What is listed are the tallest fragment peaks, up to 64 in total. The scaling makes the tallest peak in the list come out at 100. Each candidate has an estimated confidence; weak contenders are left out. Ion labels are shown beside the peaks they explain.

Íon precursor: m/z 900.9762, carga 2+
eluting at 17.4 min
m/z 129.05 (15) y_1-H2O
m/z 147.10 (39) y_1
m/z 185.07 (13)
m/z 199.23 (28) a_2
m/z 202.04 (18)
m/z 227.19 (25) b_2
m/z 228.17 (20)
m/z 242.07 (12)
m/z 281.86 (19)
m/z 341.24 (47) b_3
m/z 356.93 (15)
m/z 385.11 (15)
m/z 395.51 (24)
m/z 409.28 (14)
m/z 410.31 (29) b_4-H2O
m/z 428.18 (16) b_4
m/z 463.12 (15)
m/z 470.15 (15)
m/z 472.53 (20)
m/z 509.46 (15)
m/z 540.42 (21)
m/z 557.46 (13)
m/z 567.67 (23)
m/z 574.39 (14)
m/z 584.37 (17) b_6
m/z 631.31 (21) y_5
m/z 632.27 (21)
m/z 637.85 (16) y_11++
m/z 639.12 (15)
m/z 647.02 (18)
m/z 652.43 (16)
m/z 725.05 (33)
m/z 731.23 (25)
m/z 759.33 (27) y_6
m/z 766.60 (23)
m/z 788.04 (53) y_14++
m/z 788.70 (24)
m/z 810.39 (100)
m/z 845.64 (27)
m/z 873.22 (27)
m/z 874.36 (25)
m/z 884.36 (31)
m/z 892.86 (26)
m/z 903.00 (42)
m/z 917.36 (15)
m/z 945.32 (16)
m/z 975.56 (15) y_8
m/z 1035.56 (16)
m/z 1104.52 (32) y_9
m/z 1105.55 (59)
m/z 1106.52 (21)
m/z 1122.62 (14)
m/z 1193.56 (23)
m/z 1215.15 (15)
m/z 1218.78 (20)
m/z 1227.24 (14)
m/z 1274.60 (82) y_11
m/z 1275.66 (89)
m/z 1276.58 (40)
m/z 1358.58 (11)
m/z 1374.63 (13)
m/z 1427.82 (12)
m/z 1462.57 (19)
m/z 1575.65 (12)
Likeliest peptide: ILNSVGIETDQQRAEK
Posterior probability: 99%
Runners-up: -
Modifications: none
Molecular formula: C75H129N23O28
Calculated monoisotopic mass: 1799.9377 Da
Explained intensity: 29%
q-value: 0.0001
Protein match: Large ribosomal subunit protein P2 (rplp2.S, Q6GQC6)
Location: 26-41
Taxon: Xenopus laevis
Neutral mass: 1799.938 Da

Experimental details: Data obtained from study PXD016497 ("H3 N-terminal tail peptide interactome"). The sample under study is from Xenopus laevis. The sample: material: egg extract; extract: biotinylated H3.3 N-terminal tail peptide pull-down, streptavidin beads. The sample was digested using trypsin. Acquisition details: instrument Orbitrap Fusion, fragmentation HCD. The fragment scans are low resolution (about ±0.5 m/z).